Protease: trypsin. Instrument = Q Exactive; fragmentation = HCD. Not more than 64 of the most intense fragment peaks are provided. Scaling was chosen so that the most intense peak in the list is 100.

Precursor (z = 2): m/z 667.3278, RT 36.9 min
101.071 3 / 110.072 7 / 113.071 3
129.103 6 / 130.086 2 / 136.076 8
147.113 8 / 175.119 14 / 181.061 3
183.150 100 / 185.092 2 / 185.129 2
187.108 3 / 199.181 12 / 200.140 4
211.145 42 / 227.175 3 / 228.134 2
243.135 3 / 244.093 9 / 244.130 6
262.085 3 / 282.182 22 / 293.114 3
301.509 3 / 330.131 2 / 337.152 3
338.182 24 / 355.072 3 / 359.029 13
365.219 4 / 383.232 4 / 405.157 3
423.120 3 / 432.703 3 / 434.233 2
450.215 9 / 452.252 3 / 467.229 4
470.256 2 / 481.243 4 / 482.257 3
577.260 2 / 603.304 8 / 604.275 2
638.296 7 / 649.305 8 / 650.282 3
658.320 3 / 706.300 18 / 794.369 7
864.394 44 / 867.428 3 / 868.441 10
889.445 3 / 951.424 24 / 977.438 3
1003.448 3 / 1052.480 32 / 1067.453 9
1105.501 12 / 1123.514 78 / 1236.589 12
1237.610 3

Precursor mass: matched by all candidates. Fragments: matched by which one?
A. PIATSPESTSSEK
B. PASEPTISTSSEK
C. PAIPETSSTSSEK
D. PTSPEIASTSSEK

A
Matched ions (b and y): 13 for A, 4 for B, 6 for C and 4 for D.

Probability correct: 0.99
Interpreted peaks:
147.11,y1
450.22,y4
638.30,y6
864.39,y8
432.70,y8^2+
951.42,y9
1052.48,y10
1123.51,y11
1236.59,y12
211.15,b2
282.18,b3
383.23,b4
470.26,b5
129.10,y1-H2O
130.09,y1-NH3
1105.50,y11-H2O
365.22,b4-H2O
452.25,b5-H2O
183.15,a2
658.32,precursor-H2O^2+
185.09,int SP
185.13,int IA